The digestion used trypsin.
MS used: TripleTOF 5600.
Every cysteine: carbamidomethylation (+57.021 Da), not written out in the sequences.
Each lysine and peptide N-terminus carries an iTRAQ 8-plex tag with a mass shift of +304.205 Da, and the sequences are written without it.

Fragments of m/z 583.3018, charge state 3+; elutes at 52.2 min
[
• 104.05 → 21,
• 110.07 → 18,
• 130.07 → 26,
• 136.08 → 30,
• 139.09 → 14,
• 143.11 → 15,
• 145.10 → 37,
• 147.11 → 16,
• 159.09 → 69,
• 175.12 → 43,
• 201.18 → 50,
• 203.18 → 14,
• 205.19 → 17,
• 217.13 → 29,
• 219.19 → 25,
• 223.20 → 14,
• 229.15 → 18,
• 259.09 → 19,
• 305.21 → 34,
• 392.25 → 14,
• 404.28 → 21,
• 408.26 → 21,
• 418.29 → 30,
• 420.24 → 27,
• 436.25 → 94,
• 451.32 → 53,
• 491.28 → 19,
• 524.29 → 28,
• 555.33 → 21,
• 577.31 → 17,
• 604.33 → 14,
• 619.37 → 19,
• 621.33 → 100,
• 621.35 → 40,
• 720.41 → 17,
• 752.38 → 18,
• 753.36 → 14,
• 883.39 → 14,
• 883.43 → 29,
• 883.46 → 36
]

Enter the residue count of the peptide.
The peptide is 11 residues long.

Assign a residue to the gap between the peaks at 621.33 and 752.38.
The distance between the peaks is 131.05, which fits the residue mass of methionine (M), 131.04.

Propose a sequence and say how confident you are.
MFWNLMPFTTR
Assignment confidence: 99%

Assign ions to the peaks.
175.12 [y1], 524.29 [y4], 621.33 [y5], 752.38 [y6], 436.25 [b1], 883.46 [b4], 408.26 [a1], 555.33 [a2], 577.31 [precursor-H2O+++], 104.05 [imm(M)], 159.09 [imm(W)], 305.21 [whole tag]

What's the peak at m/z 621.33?
At m/z 621.33 the ion is y5, which denotes the last 5 residues (PFTTR), charge 1+.

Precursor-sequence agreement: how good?
Error in ppm: -3.3 (calculated m/z 583.3037).

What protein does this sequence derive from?
Signal transducer and activator of transcription (STAT5B, A0ABI7Z2I7), residues 725 to 735.

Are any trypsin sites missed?
No.